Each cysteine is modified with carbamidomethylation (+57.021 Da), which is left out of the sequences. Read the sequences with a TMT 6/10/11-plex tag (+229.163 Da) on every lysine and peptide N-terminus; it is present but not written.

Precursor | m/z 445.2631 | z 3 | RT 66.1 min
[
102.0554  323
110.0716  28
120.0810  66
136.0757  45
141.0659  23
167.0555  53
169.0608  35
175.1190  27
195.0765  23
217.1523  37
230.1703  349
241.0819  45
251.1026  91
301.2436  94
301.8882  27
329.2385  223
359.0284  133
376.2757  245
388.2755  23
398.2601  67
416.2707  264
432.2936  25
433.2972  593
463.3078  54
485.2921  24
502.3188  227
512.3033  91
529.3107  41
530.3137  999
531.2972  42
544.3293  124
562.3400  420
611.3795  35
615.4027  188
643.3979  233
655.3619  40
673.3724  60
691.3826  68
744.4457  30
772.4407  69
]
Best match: VSNLEEGK (0.99)
Error: +1.5 ppm
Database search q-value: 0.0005
Protein: Titin (Ttn, A2ASS6)
Observed mass: 1332.767 Da
Residues the ladder does not order: none
Marked peaks:
m/z 102.0554: Imm-E
m/z 217.1523: y2^2+
m/z 230.1703: cleaved tag
m/z 301.2436: a1
m/z 329.2385: b1
m/z 376.2757: y1
m/z 388.2755: a2
m/z 398.2601: b2-H2O
m/z 416.2707: b2
m/z 433.2972: y2
m/z 502.3188: a3
m/z 512.3033: b3-H2O
m/z 530.3137: b3
m/z 544.3293: y3-H2O
m/z 562.3400: y3
m/z 615.4027: a4
m/z 643.3979: b4
m/z 673.3724: y4-H2O
m/z 691.3826: y4
m/z 744.4457: a5
m/z 772.4407: b5

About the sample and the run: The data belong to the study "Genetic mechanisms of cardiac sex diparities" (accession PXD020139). This one is from Mus musculus. Sample conditions: material: heart; mixed conditions: sexes and strains or genotypes in one TMT set; fraction: 3. Enzymatic digestion was performed using trypsin. Which instrument and fragmentation? Q Exactive HF and HCD.